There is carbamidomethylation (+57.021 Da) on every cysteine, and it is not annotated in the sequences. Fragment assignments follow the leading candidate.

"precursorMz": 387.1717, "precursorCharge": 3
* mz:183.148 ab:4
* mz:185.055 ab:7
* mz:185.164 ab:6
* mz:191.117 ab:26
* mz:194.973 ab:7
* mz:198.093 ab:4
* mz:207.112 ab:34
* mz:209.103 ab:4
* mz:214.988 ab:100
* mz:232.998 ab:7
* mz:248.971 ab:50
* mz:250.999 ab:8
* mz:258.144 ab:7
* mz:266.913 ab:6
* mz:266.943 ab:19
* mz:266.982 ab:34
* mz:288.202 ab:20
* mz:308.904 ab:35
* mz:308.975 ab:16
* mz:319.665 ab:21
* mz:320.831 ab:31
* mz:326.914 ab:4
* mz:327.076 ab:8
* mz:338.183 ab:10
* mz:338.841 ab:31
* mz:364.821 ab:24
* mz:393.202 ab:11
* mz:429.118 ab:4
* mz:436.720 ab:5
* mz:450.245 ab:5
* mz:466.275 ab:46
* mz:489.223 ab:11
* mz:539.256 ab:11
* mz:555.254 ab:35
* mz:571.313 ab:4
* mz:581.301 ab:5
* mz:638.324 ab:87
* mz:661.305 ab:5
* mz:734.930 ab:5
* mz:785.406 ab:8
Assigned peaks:
| m/z | ion |
|---|---|
| 338.183 | y2 |
| 466.275 | y3 |
| 581.301 | y4 |
| 638.324 | y5 |
| 319.665 | y5++ |
| 785.406 | y6 |
| 393.202 | y6++ |
| 436.720 | y7++ |
Candidates: {"GDDSFGDKYR": 0.99}
Mods: none | Molecular formula: C49H70N14O19 | Theoretical neutral mass: 1158.4942 Da | Precursor mass error: -0.8 ppm | Intensity explained: 25% | From protein: Eukaryotic translation initiation factor 4B (EIF4B, P23588) | Taxon: Homo sapiens | Precursor neutral mass: 1158.493 Da | Order not fixed by the main ion series: G1-D3, Y9-R10

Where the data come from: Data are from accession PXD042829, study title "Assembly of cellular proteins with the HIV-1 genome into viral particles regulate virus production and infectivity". The sample analysed here came from Homo sapiens. Recorded for this sample: strain: SupT1; material: Flag immunoprecipitate from cell lysate. Proteolysis: trypsin. Which instrument? Q Exactive. These are deconvoluted peaks, so an ion of higher charge, the precursor included, can appear at its 1+ m/z.